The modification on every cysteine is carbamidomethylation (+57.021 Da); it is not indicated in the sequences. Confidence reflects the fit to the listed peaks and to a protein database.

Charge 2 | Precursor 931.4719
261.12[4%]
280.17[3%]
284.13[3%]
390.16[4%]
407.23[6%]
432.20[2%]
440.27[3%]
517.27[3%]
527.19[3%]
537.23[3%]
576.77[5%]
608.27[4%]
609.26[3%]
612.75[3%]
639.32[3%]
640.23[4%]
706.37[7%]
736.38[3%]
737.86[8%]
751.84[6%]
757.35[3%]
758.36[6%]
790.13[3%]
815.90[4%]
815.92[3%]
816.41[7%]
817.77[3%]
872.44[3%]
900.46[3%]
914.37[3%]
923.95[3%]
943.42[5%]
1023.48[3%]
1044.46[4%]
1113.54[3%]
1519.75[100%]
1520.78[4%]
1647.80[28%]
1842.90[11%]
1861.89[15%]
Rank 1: TLQPGEMNSVVEVAYPK
Confidence in the match: very likely, 90%
Elemental formula: C82H132N20O27S
Calculated mass: 1860.9292 Da
Error: +0.1 ppm
Bond coverage: 5 of 16
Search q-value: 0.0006
From protein: Cartilage acidic protein 1a (crtac1a, A0A8C9WXZ5)
Protein positions: 516-532
Fragment ions: 407.23 [y3] | 706.37 [y6] | 1519.75 [y14] | 1647.80 [y15] | 757.35 [b7] | 815.90 [y15-NH3++] | 872.44 [y16-NH3++] | 261.12 [internal YP]

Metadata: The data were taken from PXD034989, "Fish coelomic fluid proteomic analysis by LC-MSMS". Protease used: trypsin. MS/MS acquired on timsTOF Pro.